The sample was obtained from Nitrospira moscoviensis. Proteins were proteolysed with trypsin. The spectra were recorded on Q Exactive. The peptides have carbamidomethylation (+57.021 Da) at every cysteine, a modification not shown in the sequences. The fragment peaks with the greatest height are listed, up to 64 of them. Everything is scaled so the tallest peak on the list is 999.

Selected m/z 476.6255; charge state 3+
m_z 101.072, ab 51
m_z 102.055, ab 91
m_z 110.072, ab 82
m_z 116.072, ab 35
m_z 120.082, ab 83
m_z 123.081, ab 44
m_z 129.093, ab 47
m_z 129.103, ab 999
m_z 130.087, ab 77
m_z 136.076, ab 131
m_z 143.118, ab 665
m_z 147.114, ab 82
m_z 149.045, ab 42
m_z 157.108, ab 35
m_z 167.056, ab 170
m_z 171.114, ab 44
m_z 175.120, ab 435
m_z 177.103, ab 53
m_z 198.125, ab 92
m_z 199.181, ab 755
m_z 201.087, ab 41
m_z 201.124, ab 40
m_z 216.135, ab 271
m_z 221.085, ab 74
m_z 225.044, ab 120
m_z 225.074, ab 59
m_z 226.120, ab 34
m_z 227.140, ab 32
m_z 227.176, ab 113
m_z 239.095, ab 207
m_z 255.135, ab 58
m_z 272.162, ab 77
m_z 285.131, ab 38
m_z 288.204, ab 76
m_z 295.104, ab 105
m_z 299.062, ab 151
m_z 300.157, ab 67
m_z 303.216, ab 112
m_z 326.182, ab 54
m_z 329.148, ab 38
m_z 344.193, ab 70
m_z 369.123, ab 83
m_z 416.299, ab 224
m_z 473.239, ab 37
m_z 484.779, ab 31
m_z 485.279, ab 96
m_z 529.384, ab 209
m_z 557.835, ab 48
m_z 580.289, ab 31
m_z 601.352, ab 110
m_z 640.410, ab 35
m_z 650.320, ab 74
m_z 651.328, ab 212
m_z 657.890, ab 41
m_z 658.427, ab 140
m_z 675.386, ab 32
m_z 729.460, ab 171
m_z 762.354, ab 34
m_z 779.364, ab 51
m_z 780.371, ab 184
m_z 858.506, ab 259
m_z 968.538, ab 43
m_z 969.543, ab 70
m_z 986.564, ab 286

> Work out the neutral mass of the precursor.
1426.855 Da. Working: subtract the proton mass 1.00728 from the m/z, then multiply by 3.

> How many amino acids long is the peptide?
12 amino acid residues.

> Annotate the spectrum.
175.120 [y1 +R]; 303.216 [y2 +K]; 416.299 [y3 +I]; 529.384 [y4 +I]; 658.427 [y5 +E]; 729.460 [y6 +A]; 858.506 [y7 +E]; 986.564 [y8 +Q]; 557.835 [y9^2+ +K]; 601.352 [y10^2+ +S]; 657.890 [y11^2+ +I]; 227.176 [b2 +LI]; 157.108 [y1-H2O]; 640.410 [y5-H2O]; 969.543 [y8-NH3]; 484.779 [y8-H2O^2+]; 485.279 [y8-NH3^2+]; 199.181 [a2]; 326.182 [int. SKQ-H2O]; 329.148 [int. QEA]; 344.193 [int. SKQ]; 473.239 [int. SKQE]; 101.072 [imm Q]; 102.055 [imm E]

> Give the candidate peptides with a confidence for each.
LISKQEAEIIKR (very high)

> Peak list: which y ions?
y1, y2, y3, y4, y5, y6, y7, y8, y9, y10 and y11.

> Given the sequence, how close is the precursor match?
The mass error is +2.7 ppm, as the calculated m/z is 476.6242.